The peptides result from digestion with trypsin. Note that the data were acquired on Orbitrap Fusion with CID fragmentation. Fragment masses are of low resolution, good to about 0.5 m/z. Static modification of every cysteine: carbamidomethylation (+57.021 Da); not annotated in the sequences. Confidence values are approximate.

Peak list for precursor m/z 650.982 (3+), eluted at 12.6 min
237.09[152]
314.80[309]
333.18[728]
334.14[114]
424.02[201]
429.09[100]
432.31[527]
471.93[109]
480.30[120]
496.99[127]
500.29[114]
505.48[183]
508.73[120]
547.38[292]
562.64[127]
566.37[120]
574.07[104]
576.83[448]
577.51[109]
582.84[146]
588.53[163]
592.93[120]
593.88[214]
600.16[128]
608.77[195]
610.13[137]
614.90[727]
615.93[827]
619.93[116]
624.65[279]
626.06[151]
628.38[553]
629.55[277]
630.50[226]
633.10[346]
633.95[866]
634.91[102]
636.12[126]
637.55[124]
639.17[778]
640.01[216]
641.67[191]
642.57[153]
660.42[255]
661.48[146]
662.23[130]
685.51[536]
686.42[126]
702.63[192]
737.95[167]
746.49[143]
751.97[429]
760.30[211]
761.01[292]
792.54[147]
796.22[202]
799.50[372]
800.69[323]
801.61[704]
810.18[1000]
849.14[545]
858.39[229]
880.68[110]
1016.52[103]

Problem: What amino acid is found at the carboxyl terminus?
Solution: Arginine, written R.

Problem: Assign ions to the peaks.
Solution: 810.18 -> b15^2 | 633.95 -> b11^2 | 333.18 -> y3 | 628.38 -> y6 | 685.51 -> y7 | 432.31 -> y4 | 576.83 -> b10^2 | 799.50 -> y8 | 314.80 -> y6^2 | 547.38 -> b5 | 629.55 -> y6 isotope | 660.42 -> b6 | 760.30 -> b14^2 | 237.09 -> b2 | 496.99 -> b9^2 | 686.42 -> y7 isotope | 566.37 -> y11^2 | 508.73 -> y10^2 | 480.30 -> y9^2 | 1016.52 -> y10

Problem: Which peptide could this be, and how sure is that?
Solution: VHPNVICDGCNGPVVGTR - confident, 99%

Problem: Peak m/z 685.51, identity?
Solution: The ion y7 accounts for m/z 685.51: the last 7 residues (GPVVGTR), charge 1+.